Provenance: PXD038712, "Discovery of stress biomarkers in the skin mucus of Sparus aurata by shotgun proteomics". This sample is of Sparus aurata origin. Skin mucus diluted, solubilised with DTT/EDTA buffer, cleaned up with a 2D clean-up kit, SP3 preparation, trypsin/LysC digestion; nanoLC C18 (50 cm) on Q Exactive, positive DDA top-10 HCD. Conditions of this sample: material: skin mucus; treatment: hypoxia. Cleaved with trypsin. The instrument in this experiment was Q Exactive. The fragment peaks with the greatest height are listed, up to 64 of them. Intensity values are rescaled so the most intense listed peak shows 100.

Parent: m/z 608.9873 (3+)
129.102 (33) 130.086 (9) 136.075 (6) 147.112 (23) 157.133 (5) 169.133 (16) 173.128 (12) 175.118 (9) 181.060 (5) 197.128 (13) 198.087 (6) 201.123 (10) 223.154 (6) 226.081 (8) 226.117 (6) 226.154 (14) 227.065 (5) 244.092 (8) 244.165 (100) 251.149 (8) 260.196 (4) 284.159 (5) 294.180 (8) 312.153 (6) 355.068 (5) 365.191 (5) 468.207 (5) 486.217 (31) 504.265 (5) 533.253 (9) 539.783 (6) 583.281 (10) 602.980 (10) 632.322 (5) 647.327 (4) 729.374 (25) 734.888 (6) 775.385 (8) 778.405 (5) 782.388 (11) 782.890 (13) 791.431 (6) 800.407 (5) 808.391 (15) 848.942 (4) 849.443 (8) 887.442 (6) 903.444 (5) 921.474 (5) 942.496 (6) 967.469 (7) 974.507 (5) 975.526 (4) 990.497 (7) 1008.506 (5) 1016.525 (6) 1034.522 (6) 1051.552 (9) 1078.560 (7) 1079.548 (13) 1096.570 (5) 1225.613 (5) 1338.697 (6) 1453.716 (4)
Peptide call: QDISRPQLSAPVSSDPK (prob. 99%)
Modified residues: none | Error: +1.3 ppm | Matched intensity: 75% | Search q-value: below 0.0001 | From protein: Envoplakin a (evpla, A0A671YGU6) | Species: Sparus aurata
Fragment assignments:
y1 147.11
y2 244.17
y5 533.25
y6 632.32
y7 729.37
y7²⁺ 365.19
y8 800.41
y9 887.44
y14²⁺ 734.89
y15²⁺ 791.43
y16²⁺ 848.94
b2 244.09
b10 1096.57
y1-H2O 129.10
y1-NH3 130.09
y2-H2O 226.15
b2-H2O 226.08
b2-NH3 227.07
b5-NH3 583.28
b7-NH3 808.39
b8-NH3 921.47
b9-NH3 1008.51
b9-H2O²⁺ 504.27
b10-H2O 1078.56
b10-NH3 1079.55
b10-H2O²⁺ 539.78
b15-H2O²⁺ 782.39
precursor-H2O³⁺ 602.98
internal PV-CO 169.13
internal IS-CO 173.13
internal PV 197.13
internal IS 201.12
internal PQ 226.12
internal PVS 284.16
internal PVSSD 486.22
b15-H2O²⁺ 13C 782.89
y16²⁺ 13C 849.44